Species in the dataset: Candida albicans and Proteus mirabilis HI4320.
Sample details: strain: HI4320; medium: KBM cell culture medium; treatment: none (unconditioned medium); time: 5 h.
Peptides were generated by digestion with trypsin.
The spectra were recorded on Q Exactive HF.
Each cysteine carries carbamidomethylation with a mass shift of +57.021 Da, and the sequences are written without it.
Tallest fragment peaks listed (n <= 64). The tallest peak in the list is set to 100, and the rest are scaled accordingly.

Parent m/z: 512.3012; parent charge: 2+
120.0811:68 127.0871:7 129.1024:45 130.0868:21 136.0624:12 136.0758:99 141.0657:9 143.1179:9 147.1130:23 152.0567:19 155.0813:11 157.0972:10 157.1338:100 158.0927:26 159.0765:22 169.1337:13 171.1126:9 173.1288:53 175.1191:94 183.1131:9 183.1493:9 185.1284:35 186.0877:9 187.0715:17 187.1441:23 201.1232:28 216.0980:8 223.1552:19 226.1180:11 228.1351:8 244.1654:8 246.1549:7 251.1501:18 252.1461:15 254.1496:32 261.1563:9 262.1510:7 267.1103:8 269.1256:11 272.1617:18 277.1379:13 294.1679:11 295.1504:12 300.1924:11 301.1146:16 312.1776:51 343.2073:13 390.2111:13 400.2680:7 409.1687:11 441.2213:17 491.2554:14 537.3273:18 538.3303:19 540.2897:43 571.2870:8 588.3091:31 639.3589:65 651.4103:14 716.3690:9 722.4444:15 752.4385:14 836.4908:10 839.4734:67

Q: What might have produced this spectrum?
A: AISIVVEHR
Conf.: 99%

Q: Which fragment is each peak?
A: 157.1338 a2 | 158.0927 y1-NH3 | 175.1191 y1 | 185.1284 b2 | 244.1654 a3 | 254.1496 b3-H2O | 272.1617 b3 | 294.1679 y2-H2O | 295.1504 y2-NH3 | 300.1924 int SIV | 312.1776 y2 | 441.2213 y3 | 540.2897 y4 | 639.3589 y5 | 752.4385 y6 | 839.4734 y7

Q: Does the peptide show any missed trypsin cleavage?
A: Count: 0.

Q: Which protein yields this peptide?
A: N-acetylglucosamine regulatory protein (nagC, B4ESI8, Proteus mirabilis), residues 79 to 87.